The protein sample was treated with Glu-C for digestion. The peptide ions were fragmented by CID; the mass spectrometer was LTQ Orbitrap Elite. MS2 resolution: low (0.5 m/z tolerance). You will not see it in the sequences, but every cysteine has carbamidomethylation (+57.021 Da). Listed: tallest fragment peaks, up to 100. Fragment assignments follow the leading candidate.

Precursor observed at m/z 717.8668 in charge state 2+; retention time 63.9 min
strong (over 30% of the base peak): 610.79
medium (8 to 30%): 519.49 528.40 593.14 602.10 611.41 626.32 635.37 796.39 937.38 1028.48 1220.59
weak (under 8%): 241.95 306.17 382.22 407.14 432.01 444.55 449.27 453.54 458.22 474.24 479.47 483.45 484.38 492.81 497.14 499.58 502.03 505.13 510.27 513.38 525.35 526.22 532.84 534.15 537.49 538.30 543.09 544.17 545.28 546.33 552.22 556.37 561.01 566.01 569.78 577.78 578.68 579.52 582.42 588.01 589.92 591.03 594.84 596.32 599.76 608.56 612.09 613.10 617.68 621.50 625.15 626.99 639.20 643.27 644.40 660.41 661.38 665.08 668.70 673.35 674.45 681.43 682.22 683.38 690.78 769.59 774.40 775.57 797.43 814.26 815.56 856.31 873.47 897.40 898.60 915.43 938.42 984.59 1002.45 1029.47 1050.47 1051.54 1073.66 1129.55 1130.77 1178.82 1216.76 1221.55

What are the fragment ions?
610.79 (y11++), 1028.48 (b9), 635.37 (b12-H2O++), 796.39 (b7), 1220.59 (y11), 1129.55 (b10), 407.14 (y4), 897.40 (b8), 1029.47 (b9 M+1), 596.32 (b5), 639.20 (y6), 1221.55 (y11 M+1), 681.43 (a6), 797.43 (b7 M+1), 898.60 (b8 M+1), 306.17 (y3)

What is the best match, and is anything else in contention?
ITPQRLSTMTSAE (99%)

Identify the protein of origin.
Transcription elongation factor S-II (tfs1, P49373), residues 207 to 219.

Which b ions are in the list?
b5, b7, b8, b9 and b10.